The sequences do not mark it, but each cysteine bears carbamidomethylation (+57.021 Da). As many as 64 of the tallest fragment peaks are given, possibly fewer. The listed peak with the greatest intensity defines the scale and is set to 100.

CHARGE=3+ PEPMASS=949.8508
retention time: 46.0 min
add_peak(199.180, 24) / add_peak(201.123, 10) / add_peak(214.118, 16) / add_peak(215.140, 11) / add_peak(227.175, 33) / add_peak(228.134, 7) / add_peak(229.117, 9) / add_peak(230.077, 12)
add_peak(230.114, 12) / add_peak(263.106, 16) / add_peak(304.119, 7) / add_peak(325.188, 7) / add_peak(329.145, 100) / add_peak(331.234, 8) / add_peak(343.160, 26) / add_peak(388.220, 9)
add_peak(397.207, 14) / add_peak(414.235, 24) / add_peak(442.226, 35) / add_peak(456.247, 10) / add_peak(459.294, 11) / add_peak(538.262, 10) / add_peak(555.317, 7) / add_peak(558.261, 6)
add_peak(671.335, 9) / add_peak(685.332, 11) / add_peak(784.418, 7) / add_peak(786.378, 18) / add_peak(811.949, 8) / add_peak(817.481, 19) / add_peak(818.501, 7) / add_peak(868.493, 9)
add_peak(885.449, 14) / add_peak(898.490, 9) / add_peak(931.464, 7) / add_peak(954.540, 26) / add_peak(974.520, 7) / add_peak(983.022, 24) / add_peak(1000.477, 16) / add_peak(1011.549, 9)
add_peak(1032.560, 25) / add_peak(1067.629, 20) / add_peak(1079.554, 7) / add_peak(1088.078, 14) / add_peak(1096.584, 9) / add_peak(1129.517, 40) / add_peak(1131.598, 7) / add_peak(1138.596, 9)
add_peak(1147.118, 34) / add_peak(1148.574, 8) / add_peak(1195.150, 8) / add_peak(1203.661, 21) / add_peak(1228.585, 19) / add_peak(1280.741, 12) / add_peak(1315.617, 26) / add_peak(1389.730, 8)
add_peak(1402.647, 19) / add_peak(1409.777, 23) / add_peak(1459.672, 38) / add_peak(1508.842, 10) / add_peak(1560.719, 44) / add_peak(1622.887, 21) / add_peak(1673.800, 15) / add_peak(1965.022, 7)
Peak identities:
329.145  b3
442.226  b4
1147.118  y21²⁺
227.175  II internal
343.160  NDI internal
954.540  y9
1032.560  y19²⁺
414.235  a4
983.022  y18²⁺
199.180  II-CO internal
1409.777  y13
1203.661  y22²⁺
1622.887  y15
1067.629  y10
817.481  y8
214.118  b2
1088.078  y20-NH3²⁺
230.077  ND internal
1280.741  y12
230.114  TQ internal
215.140  IT internal
459.294  y4
456.247  NDII internal
201.123  DI-CO internal
1508.842  y14
1096.584  y20²⁺
868.493  y16²⁺
1138.596  y21-NH3²⁺
229.117  DI internal
331.234  y3
811.949  y15²⁺
1195.150  y22-NH3²⁺
555.317  b5
228.134  QV internal
784.418  b7
1965.022  y18
974.520  y18-NH3²⁺
Sequence: VNDIITQVNDINVENVLHSTAVQALK
Estimated probability: 90%
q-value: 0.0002

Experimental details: Sample from Pocillopora acuta. Experimental condition: material: whole larvae (pool of 10); time: planula larva. Proteolytic enzyme: trypsin. Setup: Q Exactive HF, HCD.